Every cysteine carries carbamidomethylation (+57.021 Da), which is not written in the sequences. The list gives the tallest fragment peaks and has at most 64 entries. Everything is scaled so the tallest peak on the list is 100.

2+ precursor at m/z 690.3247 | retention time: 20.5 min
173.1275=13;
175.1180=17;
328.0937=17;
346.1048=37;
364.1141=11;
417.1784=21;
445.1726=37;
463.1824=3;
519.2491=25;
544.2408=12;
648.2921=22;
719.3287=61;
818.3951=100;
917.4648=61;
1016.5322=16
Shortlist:
- ESM(+15.99)VVVAEGATDR (0.99)
Modified residues: oxidation on M3; Formula: C55H94N16O23S; Calculated mass: 1378.6398 Da; Error: -3.6 ppm; Matched intensity: 89%; Cleavages seen: 7 of 12; Precursor neutral mass: 1378.635 Da; Stretches of unproven order: E1-M3, G9-D12
Assignments:
173.1275=13 ?;
175.1180=17 y1;
328.0937=17 ?;
346.1048=37 b3-H2O;
364.1141=11 b3;
417.1784=21 ?;
445.1726=37 b4-H2O;
463.1824=3 b4;
519.2491=25 y5;
544.2408=12 b5-H2O;
648.2921=22 y6;
719.3287=61 y7;
818.3951=100 y8;
917.4648=61 y9;
1016.5322=16 y10

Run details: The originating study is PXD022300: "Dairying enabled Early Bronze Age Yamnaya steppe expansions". The sample: organism: Homo sapiens; material: dental calculus (ancient). Cleavage enzyme: trypsin. MS used: Q Exactive HF.